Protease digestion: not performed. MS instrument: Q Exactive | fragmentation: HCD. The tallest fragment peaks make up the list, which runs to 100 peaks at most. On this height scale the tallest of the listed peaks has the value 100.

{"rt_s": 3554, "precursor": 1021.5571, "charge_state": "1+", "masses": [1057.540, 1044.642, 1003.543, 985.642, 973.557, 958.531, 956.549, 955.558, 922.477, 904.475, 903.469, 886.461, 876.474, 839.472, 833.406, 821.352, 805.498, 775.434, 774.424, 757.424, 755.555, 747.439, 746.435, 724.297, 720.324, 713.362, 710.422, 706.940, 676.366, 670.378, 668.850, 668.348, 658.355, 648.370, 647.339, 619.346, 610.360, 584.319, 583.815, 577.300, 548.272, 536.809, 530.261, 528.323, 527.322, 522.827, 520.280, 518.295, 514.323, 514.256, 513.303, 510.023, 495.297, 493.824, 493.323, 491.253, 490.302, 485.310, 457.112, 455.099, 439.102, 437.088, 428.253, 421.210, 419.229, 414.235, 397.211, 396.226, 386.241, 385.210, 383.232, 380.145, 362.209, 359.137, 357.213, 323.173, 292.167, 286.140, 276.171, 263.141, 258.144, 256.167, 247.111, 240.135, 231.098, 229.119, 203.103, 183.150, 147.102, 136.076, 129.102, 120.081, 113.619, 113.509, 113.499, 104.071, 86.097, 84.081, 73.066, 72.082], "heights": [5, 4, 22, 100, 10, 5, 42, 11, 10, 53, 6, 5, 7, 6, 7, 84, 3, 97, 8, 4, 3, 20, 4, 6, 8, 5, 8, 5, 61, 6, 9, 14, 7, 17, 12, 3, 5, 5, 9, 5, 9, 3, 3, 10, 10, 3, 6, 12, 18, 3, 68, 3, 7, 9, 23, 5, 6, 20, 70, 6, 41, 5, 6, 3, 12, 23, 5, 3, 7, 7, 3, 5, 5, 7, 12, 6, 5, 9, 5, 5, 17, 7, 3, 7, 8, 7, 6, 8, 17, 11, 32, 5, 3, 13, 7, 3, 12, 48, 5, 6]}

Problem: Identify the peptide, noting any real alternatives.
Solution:
1. KEGVVYVEV, probability 98%

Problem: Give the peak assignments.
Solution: 72.082 is imm. V, 84.081 is imm. K-NH3, 136.076 is imm. Y, 229.119 is y2-H2O, 256.167 is GVV internal, 258.144 is b2, 286.140 is EGV internal, 362.209 is VVY internal, 385.210 is EGVV internal, 386.241 is a4, 396.226 is b4-H2O, 397.211 is b4-NH3, 414.235 is b4, 419.229 is GVVY internal, 485.310 is a5, 491.253 is y4-H2O, 495.297 is b5-H2O, 513.303 is b5, 648.370 is a6, 658.355 is b6-H2O, 676.366 is b6, 747.439 is a7, 757.424 is b7-H2O, 775.434 is b7, 886.461 is b8-H2O, 904.475 is b8, 1003.543 is prec-H2O

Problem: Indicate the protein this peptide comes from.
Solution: Adenosine deaminase (ADA, P00813), residues 92 to 100.

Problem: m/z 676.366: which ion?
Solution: Peak at m/z 676.366, assigned b6: the first 6 residues (KEGVVY), charge 1+.

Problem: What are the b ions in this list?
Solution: b2, b4, b5, b6, b7 and b8.